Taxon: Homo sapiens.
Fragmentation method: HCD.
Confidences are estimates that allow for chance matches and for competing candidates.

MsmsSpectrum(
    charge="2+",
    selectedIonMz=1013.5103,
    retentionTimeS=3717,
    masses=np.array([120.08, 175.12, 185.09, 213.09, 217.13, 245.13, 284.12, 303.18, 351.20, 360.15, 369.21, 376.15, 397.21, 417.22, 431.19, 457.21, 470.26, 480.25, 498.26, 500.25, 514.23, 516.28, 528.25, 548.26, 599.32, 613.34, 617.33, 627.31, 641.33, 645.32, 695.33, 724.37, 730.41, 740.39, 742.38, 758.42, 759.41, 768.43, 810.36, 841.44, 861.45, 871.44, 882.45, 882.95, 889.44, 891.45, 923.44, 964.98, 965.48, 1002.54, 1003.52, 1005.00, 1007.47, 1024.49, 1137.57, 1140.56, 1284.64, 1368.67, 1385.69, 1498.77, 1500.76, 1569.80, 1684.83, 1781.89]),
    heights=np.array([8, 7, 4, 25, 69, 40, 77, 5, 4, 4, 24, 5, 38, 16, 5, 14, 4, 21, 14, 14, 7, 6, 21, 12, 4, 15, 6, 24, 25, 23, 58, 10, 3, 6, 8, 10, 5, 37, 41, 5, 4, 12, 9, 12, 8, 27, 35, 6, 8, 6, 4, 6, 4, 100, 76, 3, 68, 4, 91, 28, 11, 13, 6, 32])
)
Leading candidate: PFPDALTFITLDFMNQR
Match confidence: 99%
PTMs: none; Elemental formula: C94H140N22O26S; Error: +1.5 ppm; Matched intensity: 85%; Cleavages seen: 16 of 16; Protein match: RNA 5'-monophosphate methyltransferase (BCDIN3D, Q7Z5W3)
Peak annotations: 120.08 [Imm-F], 175.12 [y1], 185.09 [internal-PD-CO], 213.09 [internal-PD], 217.13 [a2], 245.13 [b2], 284.12 [internal-PDA], 303.18 [y2], 360.15 [internal-FPD], 397.21 [internal-PDAL], 417.22 [y3], 431.19 [internal-FPDA], 457.21 [b4], 498.26 [internal-PDALT], 500.25 [a5], 528.25 [b5], 548.26 [y4], 613.34 [a6], 641.33 [b6], 645.32 [internal-PDALTF], 695.33 [y5], 724.37 [b7-H2O], 742.38 [b7], 810.36 [y6], 861.45 [a8], 871.44 [b8-H2O], 882.45 [y15-H2O++], 882.95 [y15-H2O++ isotope], 889.44 [b8], 891.45 [y15++], 923.44 [y7], 964.98 [y16++], 965.48 [y16++ isotope], 1002.54 [b9], 1005.00 [precursor-NH3++], 1024.49 [y8], 1137.57 [y9], 1284.64 [y10], 1368.67 [y11-NH3], 1385.69 [y11], 1498.77 [y12], 1569.80 [y13], 1684.83 [y14], 1781.89 [y15]